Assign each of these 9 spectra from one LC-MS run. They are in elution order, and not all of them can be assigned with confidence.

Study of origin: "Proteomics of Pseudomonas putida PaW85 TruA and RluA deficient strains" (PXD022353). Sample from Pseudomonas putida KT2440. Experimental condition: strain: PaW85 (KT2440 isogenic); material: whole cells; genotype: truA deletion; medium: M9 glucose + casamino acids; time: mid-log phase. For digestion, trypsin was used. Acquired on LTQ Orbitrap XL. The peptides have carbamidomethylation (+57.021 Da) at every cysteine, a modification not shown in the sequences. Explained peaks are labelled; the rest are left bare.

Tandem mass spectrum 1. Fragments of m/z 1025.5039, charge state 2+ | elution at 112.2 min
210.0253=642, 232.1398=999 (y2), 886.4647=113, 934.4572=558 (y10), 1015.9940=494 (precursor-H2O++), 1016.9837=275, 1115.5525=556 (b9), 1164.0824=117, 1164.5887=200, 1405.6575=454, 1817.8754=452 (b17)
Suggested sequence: ETFLQRQPDGSLSAATDGR at M+1
Conf.: tentative, 60%

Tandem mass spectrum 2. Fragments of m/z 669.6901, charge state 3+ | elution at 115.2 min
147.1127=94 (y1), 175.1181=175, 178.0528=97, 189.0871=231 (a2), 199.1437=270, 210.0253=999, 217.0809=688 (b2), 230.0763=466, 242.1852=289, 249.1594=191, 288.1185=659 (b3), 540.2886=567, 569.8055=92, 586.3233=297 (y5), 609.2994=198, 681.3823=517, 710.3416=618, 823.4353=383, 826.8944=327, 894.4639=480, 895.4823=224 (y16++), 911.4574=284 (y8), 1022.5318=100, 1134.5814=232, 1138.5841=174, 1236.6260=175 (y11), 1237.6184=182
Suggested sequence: SEALQLKPLDPNNPDVQK at M+1
Conf.: fairly confident, 90%
Calculated mass: 2005.0480 Da
Intensity explained: 29%
Bond coverage: 6 of 17
Protein: DNA 3'-5' helicase (PP_2565, Q88JT2)

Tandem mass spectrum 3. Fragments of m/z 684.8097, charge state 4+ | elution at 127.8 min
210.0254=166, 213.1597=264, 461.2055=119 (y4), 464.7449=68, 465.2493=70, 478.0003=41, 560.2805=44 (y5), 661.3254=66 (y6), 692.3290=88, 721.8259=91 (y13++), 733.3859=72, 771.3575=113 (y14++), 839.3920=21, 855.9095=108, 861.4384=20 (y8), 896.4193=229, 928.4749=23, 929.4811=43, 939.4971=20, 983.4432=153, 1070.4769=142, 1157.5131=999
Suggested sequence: YDSVHGTFDATVEADHESLTVNGDR at M+1
Conf.: fairly confident, 90%
Calculated mass: 2734.2107 Da
Intensity explained: 15%
Bond coverage: 6 of 24
Protein: Glyceraldehyde-3-phosphate dehydrogenase (gapA, Q88P44)

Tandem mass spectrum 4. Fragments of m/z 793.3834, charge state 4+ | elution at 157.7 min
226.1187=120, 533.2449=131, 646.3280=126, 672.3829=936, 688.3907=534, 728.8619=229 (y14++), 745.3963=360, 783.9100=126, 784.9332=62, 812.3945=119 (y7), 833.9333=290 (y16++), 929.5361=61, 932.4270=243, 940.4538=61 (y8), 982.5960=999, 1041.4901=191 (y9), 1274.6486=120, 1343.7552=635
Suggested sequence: QVEGWMGHTQTFTPLASSGLTQSDLHGQR at M+1
Conf.: tentative, 60%

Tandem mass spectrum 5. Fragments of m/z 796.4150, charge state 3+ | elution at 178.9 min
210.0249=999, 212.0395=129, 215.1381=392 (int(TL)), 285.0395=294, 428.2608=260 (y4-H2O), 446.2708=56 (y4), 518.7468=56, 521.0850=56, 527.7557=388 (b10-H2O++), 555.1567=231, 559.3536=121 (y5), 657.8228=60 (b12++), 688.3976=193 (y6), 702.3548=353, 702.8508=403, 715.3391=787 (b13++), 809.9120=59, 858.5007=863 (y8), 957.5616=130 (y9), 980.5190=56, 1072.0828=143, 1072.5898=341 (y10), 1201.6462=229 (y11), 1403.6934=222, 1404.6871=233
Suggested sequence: FGLRGHESSTLEDVGLEIGLTR at M+1
Conf.: fairly confident, 90%
Calculated mass: 2385.2288 Da
Intensity explained: 54%
Bond coverage: 7 of 21
Protein: RNA polymerase sigma factor RpoS (rpoS, Q88ME8)

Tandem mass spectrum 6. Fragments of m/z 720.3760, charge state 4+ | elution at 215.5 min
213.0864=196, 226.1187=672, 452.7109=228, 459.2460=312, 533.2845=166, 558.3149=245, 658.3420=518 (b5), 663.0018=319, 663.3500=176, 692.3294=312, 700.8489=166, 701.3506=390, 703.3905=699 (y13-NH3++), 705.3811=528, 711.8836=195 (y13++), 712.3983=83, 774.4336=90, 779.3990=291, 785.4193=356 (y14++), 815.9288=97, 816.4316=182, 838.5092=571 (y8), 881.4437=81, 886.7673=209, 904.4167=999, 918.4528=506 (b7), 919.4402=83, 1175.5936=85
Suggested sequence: QMRELPYYNLFFQTAHPPALELAK at M+1
Conf.: tentative, 60%

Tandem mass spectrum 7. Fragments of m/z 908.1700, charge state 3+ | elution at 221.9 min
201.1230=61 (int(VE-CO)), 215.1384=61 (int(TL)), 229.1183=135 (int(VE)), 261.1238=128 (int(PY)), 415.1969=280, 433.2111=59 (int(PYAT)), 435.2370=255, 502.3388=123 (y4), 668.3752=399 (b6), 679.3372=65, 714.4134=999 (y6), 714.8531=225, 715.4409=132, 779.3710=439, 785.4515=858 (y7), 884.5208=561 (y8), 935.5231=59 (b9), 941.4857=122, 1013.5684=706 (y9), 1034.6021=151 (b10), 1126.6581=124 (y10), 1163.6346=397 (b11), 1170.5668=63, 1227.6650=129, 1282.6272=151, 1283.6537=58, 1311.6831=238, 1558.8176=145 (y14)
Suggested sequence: LQGQQLPVAVEPYATLEVAPDLTLR at M+1
Conf.: fairly confident, 90%
Calculated mass: 2720.4749 Da
Intensity explained: 70%
Bond coverage: 10 of 24
Protein: Translocation and assembly module TamB C-terminal domain-containing protein (PP_2893, Q88IV6)

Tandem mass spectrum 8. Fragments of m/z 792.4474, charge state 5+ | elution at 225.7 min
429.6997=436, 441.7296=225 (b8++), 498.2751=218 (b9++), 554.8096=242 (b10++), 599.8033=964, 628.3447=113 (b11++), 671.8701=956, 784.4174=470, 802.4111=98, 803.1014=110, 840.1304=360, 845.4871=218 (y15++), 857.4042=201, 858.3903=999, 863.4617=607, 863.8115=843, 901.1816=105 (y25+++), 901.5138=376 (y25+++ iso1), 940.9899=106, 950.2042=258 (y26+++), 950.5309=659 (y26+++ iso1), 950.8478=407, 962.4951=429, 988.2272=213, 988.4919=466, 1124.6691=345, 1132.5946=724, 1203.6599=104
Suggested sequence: LGMVKTDHILFIASGAFHLSKPSDLVPELQGRLPIR at M+2
Conf.: tentative, 60%

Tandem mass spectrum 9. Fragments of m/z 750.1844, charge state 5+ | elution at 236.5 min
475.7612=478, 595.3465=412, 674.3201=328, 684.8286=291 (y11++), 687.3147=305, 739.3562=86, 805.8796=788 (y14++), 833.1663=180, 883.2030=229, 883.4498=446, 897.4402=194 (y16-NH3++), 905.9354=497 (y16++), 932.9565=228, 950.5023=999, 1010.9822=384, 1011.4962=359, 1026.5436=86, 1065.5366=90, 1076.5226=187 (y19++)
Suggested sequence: VGGAALAAFSQVRHEVPMLSLGNAFEEADLREFGR at M+2
Conf.: tentative, 60%